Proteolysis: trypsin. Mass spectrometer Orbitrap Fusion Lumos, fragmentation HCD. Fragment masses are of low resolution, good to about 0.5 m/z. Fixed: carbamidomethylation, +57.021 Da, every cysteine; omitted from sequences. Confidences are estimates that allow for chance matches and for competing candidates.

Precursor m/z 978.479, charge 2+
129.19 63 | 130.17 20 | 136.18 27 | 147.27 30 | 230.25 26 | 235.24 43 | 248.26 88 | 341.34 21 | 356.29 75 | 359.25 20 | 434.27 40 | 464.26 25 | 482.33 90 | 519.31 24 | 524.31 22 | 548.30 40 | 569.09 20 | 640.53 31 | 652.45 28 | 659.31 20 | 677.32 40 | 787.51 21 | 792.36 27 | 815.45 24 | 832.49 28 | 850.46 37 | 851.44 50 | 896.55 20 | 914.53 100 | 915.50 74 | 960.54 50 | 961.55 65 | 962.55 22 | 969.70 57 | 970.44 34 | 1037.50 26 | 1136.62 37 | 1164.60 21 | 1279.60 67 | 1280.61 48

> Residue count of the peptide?
17 residues.

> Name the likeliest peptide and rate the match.
AQRPAKYSYVDENGETK
How sure: secure, 99%
Competing matches: n/a

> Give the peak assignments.
y1: 147.27
y2: 248.26
y4: 434.27
y5: 548.30
y6: 677.32
y7: 792.36
b3: 356.29
b5: 524.31
b6: 652.45
b7: 815.45
b10: 1164.60
b11: 1279.60
b11^2+: 640.53
y1-H2O: 129.19
y2-H2O: 230.25
y3-H2O: 359.25
y6-H2O: 659.31
y9-NH3: 1037.50
b16-H2O^2+: 896.55
a7: 787.51
parent-H2O^2+: 969.70
immonium Y: 136.18
b11 13C: 1280.61

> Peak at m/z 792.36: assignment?
The signal at m/z 792.36 is annotated y7: the last 7 residues (DENGETK), charge 1+.

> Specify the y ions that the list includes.
y1, y2, y4, y5, y6 and y7.

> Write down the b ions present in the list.
b3, b5, b6, b7, b10 and b11.